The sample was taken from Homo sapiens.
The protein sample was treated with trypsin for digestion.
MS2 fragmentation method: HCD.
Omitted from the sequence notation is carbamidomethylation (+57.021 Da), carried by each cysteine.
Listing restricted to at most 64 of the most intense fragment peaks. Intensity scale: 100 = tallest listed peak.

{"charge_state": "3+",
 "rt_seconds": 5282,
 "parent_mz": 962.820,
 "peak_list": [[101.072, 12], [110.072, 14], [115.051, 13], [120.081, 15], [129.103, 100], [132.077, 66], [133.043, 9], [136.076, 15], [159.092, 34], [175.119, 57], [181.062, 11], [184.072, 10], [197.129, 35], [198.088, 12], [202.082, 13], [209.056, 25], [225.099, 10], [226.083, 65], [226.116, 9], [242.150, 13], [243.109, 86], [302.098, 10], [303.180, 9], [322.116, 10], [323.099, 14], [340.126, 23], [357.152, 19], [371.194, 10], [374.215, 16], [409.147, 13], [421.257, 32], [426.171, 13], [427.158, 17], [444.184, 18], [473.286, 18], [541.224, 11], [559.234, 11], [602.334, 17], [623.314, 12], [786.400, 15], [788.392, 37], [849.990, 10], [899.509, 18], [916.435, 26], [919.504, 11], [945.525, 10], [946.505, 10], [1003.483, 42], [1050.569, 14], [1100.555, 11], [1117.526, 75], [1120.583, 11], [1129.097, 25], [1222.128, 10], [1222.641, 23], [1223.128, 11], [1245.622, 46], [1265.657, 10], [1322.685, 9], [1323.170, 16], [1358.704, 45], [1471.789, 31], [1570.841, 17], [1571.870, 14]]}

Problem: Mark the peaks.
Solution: 243.109 b2; 1117.526 y10; 226.083 b2-17; 175.119 y1; 1245.622 y11; 1358.704 y12; 1003.483 y9; 788.392 y7; 159.092 imm W; 1471.789 y13; 1129.097 y21^2+; 340.126 b3-17; 357.152 b3; 444.184 b4; 473.286 y4; 899.509 y16^2+; 1570.841 y14; 602.334 y5; 427.158 b4-17; 374.215 y3; 202.082 int(NS); 426.171 b4-18; 101.072 imm Q; 623.314 y11^2+; 1120.583 y21-17^2+; 302.098 int(GED); 1265.657 y23^2+; 225.099 b2-18; 1222.128 y22^2+; 184.072 int(NS-18); 849.990 y15^2+; 1322.685 y24^2+; 303.180 y2

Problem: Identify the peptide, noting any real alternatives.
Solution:
* NQNSWGTGEDVKVILKNSQGEEVAQR (confident)

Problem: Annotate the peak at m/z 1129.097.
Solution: mz=1129.097; ion=y21^2+; description=the last 21 residues (GTGEDVKVILKNSQGEEVAQR), charge 2+